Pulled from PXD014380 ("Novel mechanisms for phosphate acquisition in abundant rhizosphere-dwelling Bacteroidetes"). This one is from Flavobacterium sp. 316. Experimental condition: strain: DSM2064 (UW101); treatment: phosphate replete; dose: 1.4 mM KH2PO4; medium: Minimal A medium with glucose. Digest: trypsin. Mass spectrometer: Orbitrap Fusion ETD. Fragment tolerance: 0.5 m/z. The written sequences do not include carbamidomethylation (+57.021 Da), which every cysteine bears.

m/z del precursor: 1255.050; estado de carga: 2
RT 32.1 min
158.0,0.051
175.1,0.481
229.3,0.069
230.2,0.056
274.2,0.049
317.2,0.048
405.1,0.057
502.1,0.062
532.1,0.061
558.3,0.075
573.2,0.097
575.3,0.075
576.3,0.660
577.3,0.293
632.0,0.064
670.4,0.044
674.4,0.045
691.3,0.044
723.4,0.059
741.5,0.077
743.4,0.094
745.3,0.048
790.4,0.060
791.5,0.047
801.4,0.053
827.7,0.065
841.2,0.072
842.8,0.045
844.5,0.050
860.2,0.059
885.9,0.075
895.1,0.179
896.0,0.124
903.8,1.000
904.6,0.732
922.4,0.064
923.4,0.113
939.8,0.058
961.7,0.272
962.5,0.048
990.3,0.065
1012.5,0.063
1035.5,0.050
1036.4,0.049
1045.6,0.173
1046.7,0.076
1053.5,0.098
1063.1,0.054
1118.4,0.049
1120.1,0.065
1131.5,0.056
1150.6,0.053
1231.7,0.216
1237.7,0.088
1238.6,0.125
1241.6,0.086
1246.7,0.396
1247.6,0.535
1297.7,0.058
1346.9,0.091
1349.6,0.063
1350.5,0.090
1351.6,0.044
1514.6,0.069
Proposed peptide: AGGSGGSDDHRYSNLIGSSDGATGDR
Confidence: 90%
Mods: none
Elemental formula: C98H153N35O43
Backbone bonds with an ion: 9 of 25
Protein: Pectate lyase (SAMN02927916_1365, A0ABY0LHB7)
Precursor neutral mass: 2508.085 Da
Matched peaks:
y1	175.1
y5-NH3	502.1
y6-H2O	558.3
y6	576.3
y6+i	577.3
y13^2	632.0
y7-NH3	674.4
y7	691.3
b10	841.2
y17^2	903.8
y10	922.4
y11	1035.5
y12-NH3	1131.5
b13	1247.6
y14	1349.6